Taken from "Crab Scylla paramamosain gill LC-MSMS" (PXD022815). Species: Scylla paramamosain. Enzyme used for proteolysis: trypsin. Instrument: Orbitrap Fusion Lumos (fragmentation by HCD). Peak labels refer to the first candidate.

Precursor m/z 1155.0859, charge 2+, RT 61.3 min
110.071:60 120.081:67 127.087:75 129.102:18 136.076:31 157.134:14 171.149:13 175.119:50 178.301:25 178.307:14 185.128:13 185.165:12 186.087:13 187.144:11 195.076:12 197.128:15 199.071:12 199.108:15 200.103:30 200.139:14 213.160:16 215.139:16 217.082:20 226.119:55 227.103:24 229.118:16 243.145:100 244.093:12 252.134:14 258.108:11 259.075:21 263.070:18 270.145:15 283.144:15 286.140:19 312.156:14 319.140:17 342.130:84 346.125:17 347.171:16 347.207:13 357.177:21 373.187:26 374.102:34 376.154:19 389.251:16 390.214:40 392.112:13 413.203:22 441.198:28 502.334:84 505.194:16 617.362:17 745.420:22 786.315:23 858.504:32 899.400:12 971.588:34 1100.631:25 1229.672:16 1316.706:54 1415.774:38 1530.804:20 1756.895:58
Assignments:
y1 175.119
y3 389.251
y4 502.334
y5 617.362
y6 745.420
y7 858.504
y8 971.588
y9 1100.631
y10 1229.672
y11 1316.706
y12 1415.774
y13 1530.804
y15 1756.895
b2 243.145
b3 390.214
b2-NH3 226.119
b3-NH3 373.187
int. IT-CO 187.144
int. IT-H2O 197.128
int. SE-H2O 199.071
int. PE-CO 199.108
int. IT 215.139
int. SE 217.082
int. PE 227.103
int. DI 229.118
int. QD 244.093
int. PED 342.130
int. SEE 346.125
int. IQD 357.177
int. PEDV 441.198
int. YPED 505.194
imm(F) 120.081
imm(Y) 136.076
Top candidate: AK(carb)FYPEDVSEEIIQDITLR (confidence 85%); (carb)-AKFYPEDVSEEIIQDITLR (confidence 5%)
The peaks do not settle the modification site.
PTMs: carbamylation on K2
Calculated monoisotopic mass: 2308.1587 Da
Mass error: -0.6 ppm
Cleavages seen: 15 of 18
Protein: Moesin/ezrin/radixin homolog 1 (O3P69_005045, A0AAW0U9Q2)
Residues: 195-213
Precursor neutral mass: 2308.157 Da
Order not fixed by the main ion series: A1-K2, P5-E6, T17-L18